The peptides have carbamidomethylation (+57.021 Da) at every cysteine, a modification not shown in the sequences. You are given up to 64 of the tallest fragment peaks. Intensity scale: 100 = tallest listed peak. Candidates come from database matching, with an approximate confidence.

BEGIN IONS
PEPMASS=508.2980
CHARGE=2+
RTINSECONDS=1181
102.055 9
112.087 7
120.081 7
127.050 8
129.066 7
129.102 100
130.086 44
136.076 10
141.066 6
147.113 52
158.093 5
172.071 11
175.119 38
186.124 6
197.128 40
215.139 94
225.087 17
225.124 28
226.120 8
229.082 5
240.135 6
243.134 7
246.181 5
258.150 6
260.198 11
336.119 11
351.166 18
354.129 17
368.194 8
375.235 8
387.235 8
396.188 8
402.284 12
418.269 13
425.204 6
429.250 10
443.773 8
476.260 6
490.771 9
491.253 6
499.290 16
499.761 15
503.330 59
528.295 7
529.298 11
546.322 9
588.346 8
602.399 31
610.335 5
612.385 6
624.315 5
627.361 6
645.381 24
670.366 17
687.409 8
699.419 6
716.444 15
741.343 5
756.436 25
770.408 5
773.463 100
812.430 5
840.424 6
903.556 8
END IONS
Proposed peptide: ELGNVTRVK
Estimated confidence: near certain
Modifications: none | Calculated mass: 1014.5822 Da | Error: -0.7 ppm | Cleavages seen: 8 of 8 | Neutral mass: 1014.581 Da
Annotation:
147.113	y1
246.181	y2
402.284	y3
503.330	y4
602.399	y5
716.444	y6
773.463	y7
387.235	y7(2+)
443.773	y8(2+)
243.134	b2
770.408	b7
129.102	y1-18
130.086	y1-17
699.419	y6-17
756.436	y7-17
225.124	b2-18
396.188	b4-18
102.055	a1
215.139	a2
499.290	precursor-18(2+)
172.071	int(GN)
112.087	Imm-R-17

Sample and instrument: The sample: run type: standard. Fragmentation technique: HCD. These are synthetic peptides, not a digest.